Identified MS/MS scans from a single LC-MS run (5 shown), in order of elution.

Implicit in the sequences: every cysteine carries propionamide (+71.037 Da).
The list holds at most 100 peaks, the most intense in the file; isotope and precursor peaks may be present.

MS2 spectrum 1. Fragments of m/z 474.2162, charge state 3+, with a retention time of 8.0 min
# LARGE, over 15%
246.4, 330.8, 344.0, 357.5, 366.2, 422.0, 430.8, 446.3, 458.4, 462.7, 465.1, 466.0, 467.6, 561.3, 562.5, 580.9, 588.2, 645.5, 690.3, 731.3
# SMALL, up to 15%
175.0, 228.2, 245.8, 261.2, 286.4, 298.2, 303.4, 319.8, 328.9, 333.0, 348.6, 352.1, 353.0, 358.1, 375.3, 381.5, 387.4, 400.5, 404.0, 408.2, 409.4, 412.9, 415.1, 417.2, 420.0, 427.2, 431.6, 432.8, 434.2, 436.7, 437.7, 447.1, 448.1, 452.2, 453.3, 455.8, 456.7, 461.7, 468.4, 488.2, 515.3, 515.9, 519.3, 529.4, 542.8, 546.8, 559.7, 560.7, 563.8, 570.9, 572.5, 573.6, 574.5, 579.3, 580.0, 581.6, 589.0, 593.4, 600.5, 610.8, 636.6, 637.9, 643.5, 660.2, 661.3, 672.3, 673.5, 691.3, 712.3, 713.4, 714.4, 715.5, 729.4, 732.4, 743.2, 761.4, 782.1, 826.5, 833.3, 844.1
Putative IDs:
1. MERENAEDAEVK - confident
Modifications: none
Molecular formula: C56H93N17O24S
Cleavages seen: 9 of 11
Protein match: Aspartyl beta-hydroxylase (CPZ25_014835, A0A4P9CAE0)
Neutral mass: 1419.627 Da
Peaks accounted for: 375.3 (y3); 446.3 (y4); 561.3 (y5); 690.3 (y6); 761.4 (y7); 580.9 (y10++); 645.5 (y11++); 261.2 (b2); 417.2 (b3); 660.2 (b5); 330.8 (b5++); 731.3 (b6); 366.2 (b6++); 588.2 (b10++); 430.8 (b7++ or y11+++); 447.1 (y4 13C); 562.5 (y5 13C); 691.3 (y6 13C); 732.4 (b6 13C)

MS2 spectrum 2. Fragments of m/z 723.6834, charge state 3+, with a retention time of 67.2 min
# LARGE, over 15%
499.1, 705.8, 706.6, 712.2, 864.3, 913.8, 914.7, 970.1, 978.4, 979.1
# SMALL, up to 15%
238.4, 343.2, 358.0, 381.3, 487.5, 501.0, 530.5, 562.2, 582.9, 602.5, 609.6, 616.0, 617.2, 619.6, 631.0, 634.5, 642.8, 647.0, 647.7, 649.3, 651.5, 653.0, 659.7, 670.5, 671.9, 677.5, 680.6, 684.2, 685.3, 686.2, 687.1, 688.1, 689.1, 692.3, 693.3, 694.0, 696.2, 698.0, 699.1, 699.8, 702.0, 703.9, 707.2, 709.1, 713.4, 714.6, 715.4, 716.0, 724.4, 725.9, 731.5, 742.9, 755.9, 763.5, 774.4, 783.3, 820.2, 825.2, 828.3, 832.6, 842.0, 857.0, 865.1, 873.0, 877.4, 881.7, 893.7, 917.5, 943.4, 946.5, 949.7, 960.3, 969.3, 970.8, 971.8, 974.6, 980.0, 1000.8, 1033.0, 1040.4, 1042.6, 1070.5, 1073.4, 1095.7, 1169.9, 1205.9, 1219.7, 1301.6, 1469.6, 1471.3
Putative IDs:
1. NVEVSDEEVKKFYDENPK - confident
Modifications: none
Molecular formula: C95H145N23O35
Cleavages seen: 8 of 17
Protein match: Foldase (CPZ25_006160, A0A4P9C627)
Neutral mass: 2168.028 Da
Peaks accounted for: 602.5 (y5); 1040.4 (y8); 634.5 (y10++); 763.5 (y12++); 864.3 (y14++); 913.8 (y15++); 978.4 (y16++); 653.0 (y16+++); 343.2 (b3); 842.0 (b14++); 694.0 (b12-H2O++)

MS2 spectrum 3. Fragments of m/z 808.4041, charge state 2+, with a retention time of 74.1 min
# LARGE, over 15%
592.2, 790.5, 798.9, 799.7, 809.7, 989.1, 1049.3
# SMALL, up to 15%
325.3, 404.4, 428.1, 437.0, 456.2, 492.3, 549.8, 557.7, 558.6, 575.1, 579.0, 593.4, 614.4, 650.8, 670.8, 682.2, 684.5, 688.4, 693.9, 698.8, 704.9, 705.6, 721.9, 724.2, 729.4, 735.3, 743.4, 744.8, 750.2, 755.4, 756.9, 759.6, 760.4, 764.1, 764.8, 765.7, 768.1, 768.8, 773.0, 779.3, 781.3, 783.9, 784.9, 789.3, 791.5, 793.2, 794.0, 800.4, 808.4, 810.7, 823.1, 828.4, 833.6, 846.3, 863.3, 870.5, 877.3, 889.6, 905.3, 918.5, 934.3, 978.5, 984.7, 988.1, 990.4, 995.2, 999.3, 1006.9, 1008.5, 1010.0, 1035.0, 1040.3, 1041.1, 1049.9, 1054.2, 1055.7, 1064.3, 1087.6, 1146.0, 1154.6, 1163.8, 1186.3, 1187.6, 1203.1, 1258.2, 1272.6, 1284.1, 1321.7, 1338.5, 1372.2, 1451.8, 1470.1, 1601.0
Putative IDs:
1. QPVELDQTLGQEMK - confident
Modifications: none
Molecular formula: C68H114N18O25S
Cleavages seen: 5 of 13
Protein match: Cobalamin synthesis protein P47K (CPZ25_018440, A0A4P9CC71)
Neutral mass: 1614.794 Da
Peaks accounted for: 592.2 (y5); 934.3 (y8); 1049.3 (y9); 325.3 (b3); 682.2 (b6); 1338.5 (b12); 575.1 (y5-NH3); 789.3 (y7-NH3); 437.0 (b4-NH3); 1451.8 (b13-H2O); 799.7 (p-H2O++); 593.4 (y5 13C)

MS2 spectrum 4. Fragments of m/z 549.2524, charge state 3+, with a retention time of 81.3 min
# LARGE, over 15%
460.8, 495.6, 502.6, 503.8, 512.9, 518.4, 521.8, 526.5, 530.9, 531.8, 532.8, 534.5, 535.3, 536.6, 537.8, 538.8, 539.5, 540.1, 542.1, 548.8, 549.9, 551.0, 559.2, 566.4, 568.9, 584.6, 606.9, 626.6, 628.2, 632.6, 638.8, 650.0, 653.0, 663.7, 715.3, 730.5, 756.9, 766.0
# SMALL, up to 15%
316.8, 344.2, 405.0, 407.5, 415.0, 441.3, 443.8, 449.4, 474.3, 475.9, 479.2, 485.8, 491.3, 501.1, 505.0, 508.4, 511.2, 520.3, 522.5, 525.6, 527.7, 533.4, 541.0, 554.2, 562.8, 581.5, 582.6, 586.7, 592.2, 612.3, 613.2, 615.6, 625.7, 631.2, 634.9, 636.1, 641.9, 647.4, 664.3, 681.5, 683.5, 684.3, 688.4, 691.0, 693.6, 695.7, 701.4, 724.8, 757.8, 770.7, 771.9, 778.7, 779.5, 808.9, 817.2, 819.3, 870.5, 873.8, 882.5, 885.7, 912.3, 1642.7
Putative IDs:
1. DTM(ox)DFFADIPSKDK - fairly confident
Modifications: oxidation on M3
Molecular formula: C72H108N16O26S
Cleavages seen: 6 of 13
Protein match: Alpha/beta hydrolase (CPZ25_016475, A0A4P9CB59)
Neutral mass: 1644.735 Da
Peaks accounted for: 344.2 (y6++); 584.6 (y10++); 641.9 (y11++); 715.3 (y12++); 766.0 (y13++); 479.2 (b4); 536.6 (b9++); 511.2 (y9++ or y13+++)

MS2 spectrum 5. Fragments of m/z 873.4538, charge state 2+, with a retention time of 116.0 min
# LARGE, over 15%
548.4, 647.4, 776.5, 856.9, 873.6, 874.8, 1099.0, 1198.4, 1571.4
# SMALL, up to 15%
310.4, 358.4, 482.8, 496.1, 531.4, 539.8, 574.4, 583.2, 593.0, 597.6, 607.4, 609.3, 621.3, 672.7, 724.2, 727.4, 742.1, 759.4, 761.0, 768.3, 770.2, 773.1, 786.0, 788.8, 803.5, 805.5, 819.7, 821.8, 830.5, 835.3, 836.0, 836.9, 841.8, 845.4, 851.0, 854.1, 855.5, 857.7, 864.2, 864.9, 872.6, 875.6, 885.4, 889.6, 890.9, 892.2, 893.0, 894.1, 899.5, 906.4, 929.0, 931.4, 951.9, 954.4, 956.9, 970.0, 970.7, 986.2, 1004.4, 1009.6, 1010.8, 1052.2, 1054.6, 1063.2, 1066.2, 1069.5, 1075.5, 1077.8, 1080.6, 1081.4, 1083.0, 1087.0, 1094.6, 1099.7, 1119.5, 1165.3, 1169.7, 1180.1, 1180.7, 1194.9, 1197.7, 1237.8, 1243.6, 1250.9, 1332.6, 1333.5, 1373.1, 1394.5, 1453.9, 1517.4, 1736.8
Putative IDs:
1. EALDELDALEVPYIR - confident
Modifications: none
Molecular formula: C78H124N18O27
Cleavages seen: 5 of 14
Protein match: Precorrin-8X methylmutase (cbiC, A0A4P9CB86)
Neutral mass: 1744.893 Da
Peaks accounted for: 548.4 (y4); 647.4 (y5); 776.5 (y6); 889.6 (y7); 1075.5 (y9); 970.7 (b9); 1099.7 (b10); 1198.4 (b11); 759.4 (y6-NH3); 768.3 (b7-H2O); 1081.4 (b10-H2O); 1180.7 (b11-H2O)

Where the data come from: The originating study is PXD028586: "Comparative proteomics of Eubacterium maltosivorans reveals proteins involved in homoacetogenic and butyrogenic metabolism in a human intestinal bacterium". In terms of species, the sample is from Eubacterium maltosivorans. Experimental condition: material: cells; time: late exponential phase. Peptides were generated by digestion with trypsin. The measurements used LTQ Orbitrap as the mass spectrometer and CID for fragmentation. Fragment tolerance: 0.5 m/z.